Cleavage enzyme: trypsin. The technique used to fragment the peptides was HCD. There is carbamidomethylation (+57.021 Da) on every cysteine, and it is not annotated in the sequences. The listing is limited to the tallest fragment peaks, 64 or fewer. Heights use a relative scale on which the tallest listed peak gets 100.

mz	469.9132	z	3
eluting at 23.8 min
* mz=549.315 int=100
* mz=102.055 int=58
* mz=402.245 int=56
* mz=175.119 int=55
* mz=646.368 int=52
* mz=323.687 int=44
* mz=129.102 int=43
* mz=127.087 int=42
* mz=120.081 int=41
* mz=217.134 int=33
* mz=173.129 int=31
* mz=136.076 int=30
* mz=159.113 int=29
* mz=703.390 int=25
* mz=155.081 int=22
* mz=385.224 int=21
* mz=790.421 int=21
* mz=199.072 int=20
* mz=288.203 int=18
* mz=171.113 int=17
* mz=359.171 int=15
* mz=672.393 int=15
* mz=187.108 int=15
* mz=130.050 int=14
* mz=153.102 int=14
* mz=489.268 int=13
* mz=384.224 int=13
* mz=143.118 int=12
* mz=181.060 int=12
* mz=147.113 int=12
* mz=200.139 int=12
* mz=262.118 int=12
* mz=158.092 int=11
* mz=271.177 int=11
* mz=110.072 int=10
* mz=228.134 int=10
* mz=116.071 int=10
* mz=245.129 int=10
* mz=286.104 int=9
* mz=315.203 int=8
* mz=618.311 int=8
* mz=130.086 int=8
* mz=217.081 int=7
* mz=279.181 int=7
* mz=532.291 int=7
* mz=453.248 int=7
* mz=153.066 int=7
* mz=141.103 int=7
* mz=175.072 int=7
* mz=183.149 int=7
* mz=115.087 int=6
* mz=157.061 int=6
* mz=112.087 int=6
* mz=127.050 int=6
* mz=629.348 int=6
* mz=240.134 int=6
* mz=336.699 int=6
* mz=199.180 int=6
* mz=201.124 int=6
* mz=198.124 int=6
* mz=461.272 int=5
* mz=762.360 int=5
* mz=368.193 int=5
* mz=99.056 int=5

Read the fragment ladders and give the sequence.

The neutral mass is 1406.718 Da for the 3+ precursor at m/z 469.9132.

Here is the y series, read from the C-terminus and starting from water plus a proton (19.018):
y1 175.119: +156.101 = R
y2 288.203: +113.084 = L/I
y3 402.245: +114.042 = N
y4 549.315: +147.070 = F
y5 646.368: +97.053 = P
y6 703.390: +57.022 = G
y7 790.421: +87.031 = S
Spacing between the final y ion and MH+: 617.30 = a gap of unknown composition

With a proton (1.007) as the starting point, the b ladder from the N-terminus reads:
b ion 315.203: +314.196 = a gap of unknown composition
b ion 489.268: +174.065 = maybe S + S
b ion 618.311: +129.043 = E
b ion 762.360: +144.049 = perhaps G + S (order unknown)

Putting the steps together: [gap 314.196][gap 174.065]ESGPFNLR. This is not a full sequence. Any L could be I.

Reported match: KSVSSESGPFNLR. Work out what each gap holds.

314.196: KSV, 314.195 by calculation
174.065: SS, 174.064 by calculation
The peptide's calculated mass is 1406.715 Da.

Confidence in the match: 99%
Peak identities:
y4 549.315
Imm-E 102.055
y3 402.245
y1 175.119
y5 646.368
y5(2+) 323.687
int(GP-CO) 127.087
Imm-F 120.081
int(PF-CO) 217.134
int(SV-CO) 159.113
y6 703.390
int(GP) 155.081
y3-NH3 385.224
y7 790.421
int(SE-H2O) 199.072
y2 288.203
int(PFN) 359.171
int(SV) 187.108
b5 489.268
b4-H2O 384.224
int(NL-CO) 200.139
int(FN) 262.118
y1-NH3 158.092
y2-NH3 271.177
int(NL) 228.134
int(PF) 245.129
b3 315.203
b6 618.311
int(SE) 217.081
y4-NH3 532.291
int(SS) 175.072
int(SS-H2O) 157.061
Imm-R-NH3 112.087
b2-H2O 198.124
a5 461.272
b8 762.360